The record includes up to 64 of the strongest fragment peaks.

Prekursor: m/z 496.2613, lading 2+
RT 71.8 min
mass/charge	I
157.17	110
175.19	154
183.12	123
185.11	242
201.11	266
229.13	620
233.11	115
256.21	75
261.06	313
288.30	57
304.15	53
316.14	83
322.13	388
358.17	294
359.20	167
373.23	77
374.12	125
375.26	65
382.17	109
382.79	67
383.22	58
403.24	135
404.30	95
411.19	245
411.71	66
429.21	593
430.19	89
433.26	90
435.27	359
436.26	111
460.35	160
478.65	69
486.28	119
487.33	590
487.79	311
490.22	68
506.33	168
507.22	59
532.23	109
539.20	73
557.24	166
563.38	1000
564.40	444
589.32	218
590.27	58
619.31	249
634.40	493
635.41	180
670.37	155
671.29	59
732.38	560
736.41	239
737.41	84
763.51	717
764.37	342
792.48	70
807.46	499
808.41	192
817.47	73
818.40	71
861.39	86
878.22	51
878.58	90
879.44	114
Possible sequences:
* LDEAGALFR - high, 99%
Modified residues: none | Share of listed intensity explained: 62% | Backbone bonds with an ion: 8 of 8 | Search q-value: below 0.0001 | Measured neutral mass: 990.508 Da | Stretches of unproven order: none
Peak annotations: 157.17 [y1-H2O], 175.19 [y1], 201.11 [a2], 229.13 [b2], 304.15 [y2-H2O], 322.13 [y2], 358.17 [b3], 373.23 [y7-H2O^2], 382.17 [y7^2], 411.19 [b4-H2O], 429.21 [b4], 430.19 [b4 13C], 435.27 [y3], 436.26 [y3 13C], 486.28 [b5], 487.33 [p-H2O^2], 506.33 [y4], 507.22 [y4 13C], 539.20 [b6-H2O], 557.24 [b6], 563.38 [y5], 564.40 [y5 13C], 634.40 [y6], 635.41 [y6 13C], 670.37 [b7], 671.29 [b7 13C], 763.51 [y7], 764.37 [y7 13C], 817.47 [b8], 861.39 [y8-NH3], 878.58 [y8]

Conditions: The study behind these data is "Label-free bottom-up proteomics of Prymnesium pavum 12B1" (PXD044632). The sample under study is from Prymnesium parvum. Enzyme: trypsin. Acquisition: CID on Orbitrap Fusion. Fragments were measured at unit resolution, so match them within 0.5 m/z.